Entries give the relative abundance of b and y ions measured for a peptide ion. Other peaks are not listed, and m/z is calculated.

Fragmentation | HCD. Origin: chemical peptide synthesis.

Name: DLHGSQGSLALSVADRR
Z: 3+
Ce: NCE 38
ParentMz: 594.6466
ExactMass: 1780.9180
mass: [708.881, 166.114, 175.119, 331.220, 680.371, 366.177, 348.159, 777.411, 572.825, 636.855, 423.199, 408.738, 703.385, 352.196, 444.257, 966.464, 517.284, 544.315, 782.343, 895.427, 616.353, 887.506, 500.799, 510.231, 638.289]
height: [100, 40, 33, 32, 21, 20, 17, 11, 10, 7, 6, 5, 5, 4, 4, 4, 3, 3, 3, 3, 2, 2, 1, 1, 1]
label: ["y14(2+)", "y2(2+)", "y1", "y2", "y13(2+)", "b3", "b7(2+)", "y15(2+)", "y11(2+)", "y12(2+)", "b4", "y7(2+)", "y6", "y6(2+)", "y8(2+)", "b10", "y4", "y10(2+)", "b8", "b9", "y5", "y8", "y9(2+)", "b5", "b6"]

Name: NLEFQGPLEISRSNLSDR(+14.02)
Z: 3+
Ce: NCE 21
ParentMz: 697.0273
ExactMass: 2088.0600
mass: [931.474, 866.952, 729.389, 793.418, 228.134, 357.177, 700.878, 632.304, 504.245, 531.289, 474.746, 689.325, 595.810, 849.944]
height: [100, 81, 63, 41, 37, 20, 13, 8, 7, 4, 2, 2, 1, 1]
label: ["y16(2+)", "y15(2+)", "y13(2+)", "y14(2+)", "b2", "b3", "y12(2+)", "b5", "b4", "y9(2+)", "y8(2+)", "b6", "y10(2+)", "b15(2+)"]

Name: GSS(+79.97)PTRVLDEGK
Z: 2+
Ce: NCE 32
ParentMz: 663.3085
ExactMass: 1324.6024
mass: [507.783, 204.134, 333.177, 1014.558, 147.113, 448.204, 993.440, 1122.483, 561.288, 660.356, 591.282, 666.261, 765.329, 816.457, 312.059, 917.505, 1179.504, 145.061, 634.798]
height: [100, 64, 51, 43, 22, 17, 17, 8, 7, 7, 6, 5, 4, 4, 3, 3, 3, 1, 1]
label: ["y9(2+)", "y2", "y3", "y9", "y1", "y4", "b9", "b10", "y5", "y6", "y10(2+)", "b6", "b7", "y7", "b3", "y8", "b11", "b2", "y11(2+)"]

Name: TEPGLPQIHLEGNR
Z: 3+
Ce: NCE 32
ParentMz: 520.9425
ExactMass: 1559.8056
mass: [532.286, 665.865, 231.098, 617.339, 725.369, 1063.564, 588.310, 588.828, 838.453, 475.226, 175.119, 346.183, 363.188, 419.730, 966.512, 483.759]
height: [100, 46, 20, 18, 16, 14, 13, 10, 9, 8, 6, 5, 5, 3, 3, 2]
label: ["y9(2+)", "y12(2+)", "b2", "y11(2+)", "y6", "y9", "y5", "y10(2+)", "y7", "y4", "y1", "y3", "y6(2+)", "y7(2+)", "y8", "y8(2+)"]

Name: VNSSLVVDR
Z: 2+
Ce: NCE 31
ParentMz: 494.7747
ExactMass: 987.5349
mass: [775.431, 488.283, 601.367, 688.399, 214.119, 889.474, 389.214, 175.119, 290.146, 301.151, 501.267]
height: [100, 52, 41, 36, 35, 35, 27, 24, 7, 6, 1]
label: ["y7", "y4", "y5", "y6", "b2", "y8", "y3", "y1", "y2", "b3", "b5"]